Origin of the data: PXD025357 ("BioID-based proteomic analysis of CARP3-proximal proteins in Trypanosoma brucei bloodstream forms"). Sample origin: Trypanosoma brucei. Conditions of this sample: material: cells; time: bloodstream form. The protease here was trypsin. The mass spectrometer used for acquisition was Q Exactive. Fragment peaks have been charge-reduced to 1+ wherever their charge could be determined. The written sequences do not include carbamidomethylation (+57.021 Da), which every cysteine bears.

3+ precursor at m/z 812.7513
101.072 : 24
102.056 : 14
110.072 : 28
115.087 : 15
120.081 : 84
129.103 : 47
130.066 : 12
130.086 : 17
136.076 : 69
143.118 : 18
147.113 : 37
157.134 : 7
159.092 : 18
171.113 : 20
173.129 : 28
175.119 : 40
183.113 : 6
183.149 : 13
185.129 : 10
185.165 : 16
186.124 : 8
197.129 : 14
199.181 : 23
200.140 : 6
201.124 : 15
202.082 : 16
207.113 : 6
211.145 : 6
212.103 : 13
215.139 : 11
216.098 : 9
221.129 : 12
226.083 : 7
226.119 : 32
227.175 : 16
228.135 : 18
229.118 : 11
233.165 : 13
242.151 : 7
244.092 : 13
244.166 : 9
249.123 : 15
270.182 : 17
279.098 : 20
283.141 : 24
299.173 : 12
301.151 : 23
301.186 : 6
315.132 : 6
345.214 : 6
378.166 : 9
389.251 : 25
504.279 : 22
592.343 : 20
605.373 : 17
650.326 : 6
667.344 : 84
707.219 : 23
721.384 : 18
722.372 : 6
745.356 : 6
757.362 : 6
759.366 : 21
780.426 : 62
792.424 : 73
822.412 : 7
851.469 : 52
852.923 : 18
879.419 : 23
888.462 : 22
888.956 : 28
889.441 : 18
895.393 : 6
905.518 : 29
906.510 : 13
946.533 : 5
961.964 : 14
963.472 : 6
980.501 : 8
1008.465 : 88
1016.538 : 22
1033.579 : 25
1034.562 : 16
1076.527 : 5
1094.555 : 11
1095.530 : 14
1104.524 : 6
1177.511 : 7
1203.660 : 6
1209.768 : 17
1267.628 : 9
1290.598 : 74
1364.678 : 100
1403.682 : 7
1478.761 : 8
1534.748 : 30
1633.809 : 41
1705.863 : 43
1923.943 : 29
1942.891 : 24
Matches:
* ILGIHDDDEPQGIQLAEANFLK: near certain
Precursor mass error: -0.5 ppm; Bonds covered: 11 of 21; From protein: RNA 3'-terminal phosphate cyclase-like protein (Tb09.211.4870, Q38D23); Location: 26-47; Neutral mass: 2435.232 Da
Annotation: b9 (1008.465); F immonium (120.081); b12 (1290.598); y7 (792.424); y1-H2O (129.103); y1 (147.113); y8 (905.518); H immonium (110.072); y9 (1033.579); Q immonium (101.072); internal PQG (283.141); a2 (199.181); b8 (879.419); y4-NH3 (504.279); y9-NH3 (1016.538); y5 (592.343); y6 (721.384); y1-NH3 (130.086); b2 (227.175); E immonium (102.056); internal QGI (299.173); b13 (1403.682); internal EAN (315.132); b14-H2O++ (757.362); y11 (1203.660)